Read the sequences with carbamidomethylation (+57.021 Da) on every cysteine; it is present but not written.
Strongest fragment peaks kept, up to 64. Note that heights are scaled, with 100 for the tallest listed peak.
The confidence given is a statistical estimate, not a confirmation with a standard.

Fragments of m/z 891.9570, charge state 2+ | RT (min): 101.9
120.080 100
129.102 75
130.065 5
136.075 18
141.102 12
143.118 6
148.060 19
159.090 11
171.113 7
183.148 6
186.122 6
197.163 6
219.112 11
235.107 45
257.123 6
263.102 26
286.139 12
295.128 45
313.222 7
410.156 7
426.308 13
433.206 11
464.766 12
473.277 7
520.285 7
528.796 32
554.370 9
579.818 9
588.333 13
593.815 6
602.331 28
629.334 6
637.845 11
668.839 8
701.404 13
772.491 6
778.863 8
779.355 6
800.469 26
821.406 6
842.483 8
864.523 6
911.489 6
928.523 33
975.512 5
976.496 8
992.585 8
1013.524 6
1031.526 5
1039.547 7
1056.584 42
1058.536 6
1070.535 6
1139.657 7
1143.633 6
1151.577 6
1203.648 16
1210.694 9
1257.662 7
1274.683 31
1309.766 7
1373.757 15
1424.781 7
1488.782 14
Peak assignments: 148.060 [y1]; 295.128 [y2]; 410.156 [y3]; 313.222 [b3]; 426.308 [b4]; 554.370 [b5]; 701.404 [b6]; 800.469 [b7]; 928.523 [b8]; 464.766 [b8^2]; 1056.584 [b9]; 528.796 [b9^2]; 1203.648 [b10]; 602.331 [b10^2]; 1274.683 [b11]; 637.845 [b11^2]; 1373.757 [b12]; 1488.782 [b13]; 864.523 [b8-CH4SO]; 911.489 [b8-NH3]; 992.585 [b9-CH4SO]; 1039.547 [b9-NH3]; 520.285 [b9-NH3^2]; 1139.657 [b10-CH4SO]; 593.815 [b10-NH3^2]; 1210.694 [b11-CH4SO]; 1257.662 [b11-NH3]; 629.334 [b11-NH3^2]; 1309.766 [b12-CH4SO]; 1424.781 [b13-CH4SO]; 143.118 [AV-CO internal]; 171.113 [AV internal]; 219.112 [FA internal]; 235.107 [DF-CO internal]; 257.123 [QQ internal]; 263.102 [DF internal]; 286.139 [AVD internal]; 433.206 [FAVD internal]; 120.080 [imm(F)]
Suggested sequence: KALLQM(ox)VQQFAVDFE, very high, 99%
Elemental formula: C81H127N19O24S; Calculated monoisotopic mass: 1781.9022 Da; Mass error: -1.5 ppm; Bonds covered: 12 of 14; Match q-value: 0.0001

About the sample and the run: Sample: Homo sapiens. Sample conditions: material: frontal cortex; clinical group: Alzheimer's disease. Protein cleavage by Lys-N. Which instrument and fragmentation? Orbitrap Eclipse and HCD.